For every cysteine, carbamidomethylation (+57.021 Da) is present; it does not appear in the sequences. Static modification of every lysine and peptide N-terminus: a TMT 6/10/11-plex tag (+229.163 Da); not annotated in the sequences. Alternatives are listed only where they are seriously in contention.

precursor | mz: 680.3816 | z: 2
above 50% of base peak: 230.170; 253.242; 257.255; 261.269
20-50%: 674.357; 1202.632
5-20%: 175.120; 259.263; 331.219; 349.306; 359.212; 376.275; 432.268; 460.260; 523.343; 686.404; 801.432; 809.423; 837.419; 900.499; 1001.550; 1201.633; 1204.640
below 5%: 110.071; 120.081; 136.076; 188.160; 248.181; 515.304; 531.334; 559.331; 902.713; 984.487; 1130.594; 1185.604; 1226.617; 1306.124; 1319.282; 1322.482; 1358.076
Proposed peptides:
1. ETVDYFK | 99%
Monoisotopic mass: 1358.7488 Da
Matched intensity: 37%
Cleavages seen: 6 of 6
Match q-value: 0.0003
Observed mass: 1358.749 Da
Peak identities: 376.275 -> y1 | 523.343 -> y2 | 686.404 -> y3 | 801.432 -> y4 | 900.499 -> y5 | 1001.550 -> y6 | 359.212 -> b1 | 460.260 -> b2 | 559.331 -> b3 | 674.357 -> b4 | 837.419 -> b5 | 984.487 -> b6 | 331.219 -> a1 | 432.268 -> a2 | 531.334 -> a3 | 809.423 -> a5 | 120.081 -> Imm-F | 136.076 -> Imm-Y | 230.170 -> tag ion

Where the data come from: The sample was taken from Mytilus galloprovincialis. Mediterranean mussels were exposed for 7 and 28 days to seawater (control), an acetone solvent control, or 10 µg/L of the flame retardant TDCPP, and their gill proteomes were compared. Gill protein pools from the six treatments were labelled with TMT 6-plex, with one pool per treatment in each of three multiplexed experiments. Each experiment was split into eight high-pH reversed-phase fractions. Recorded for this sample: run type: fraction series; material: gills; mixed conditions: control, solvent control (acetone) and TDCPP 10 µg/L at 7 and 28 days; extract: high pH reversed-phase peptide fraction; fraction: fraction 4. The proteins underwent trypsin digestion. Measured on LTQ Orbitrap Elite.